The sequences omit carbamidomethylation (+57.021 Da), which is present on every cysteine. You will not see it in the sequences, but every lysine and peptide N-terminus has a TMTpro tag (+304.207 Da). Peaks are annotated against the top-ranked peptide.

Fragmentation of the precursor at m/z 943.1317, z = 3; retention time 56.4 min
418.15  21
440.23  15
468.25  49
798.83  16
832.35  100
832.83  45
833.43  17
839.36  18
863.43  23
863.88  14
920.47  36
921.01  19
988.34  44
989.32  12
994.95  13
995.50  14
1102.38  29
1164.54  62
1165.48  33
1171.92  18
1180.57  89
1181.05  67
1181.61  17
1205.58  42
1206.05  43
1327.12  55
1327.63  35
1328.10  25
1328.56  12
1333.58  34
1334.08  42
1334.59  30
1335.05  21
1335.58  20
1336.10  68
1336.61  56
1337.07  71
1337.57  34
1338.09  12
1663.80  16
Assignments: 832.35 -> y11^2+ | 1180.57 -> y17^2+ | 1164.54 -> b7 | 1327.12 -> b17^2+ | 468.25 -> b1 | 988.34 -> y8 | 1206.05 -> b15^2+ | 920.47 -> b10^2+ | 1165.48 -> b7 13C | 1102.38 -> y9 | 863.43 -> b9^2+ | 418.15 -> y3 | 1171.92 -> y17-NH3^2+ or y17-H2O^2+ | 839.36 -> b4 | 1663.80 -> y11 | 798.83 -> b8^2+ | 440.23 -> a1 | 994.95 -> y14^2+ | 989.32 -> y8 13C
Peptide matches:
1. YPNCPLDKENPTQEDQDR (highly likely)
PTMs: only the fixed ones
Calculated monoisotopic mass: 2826.3740 Da
Precursor mass error: -0.2 ppm
Intensity explained: 50%
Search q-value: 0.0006
Cleavage: one end was not made by the enzyme

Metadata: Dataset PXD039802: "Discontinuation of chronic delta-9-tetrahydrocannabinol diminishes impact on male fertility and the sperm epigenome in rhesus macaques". The sample was sourced from Macaca mulatta. The sample: run type: fraction series; material: seminal fluid; mixed conditions: pre-THC, moderate THC, heavy THC and post-discontinuation samples plus pooled reference. Protease for the digest: trypsin. Instrument = Orbitrap Fusion. The fragment scans are low resolution (about ±0.5 m/z).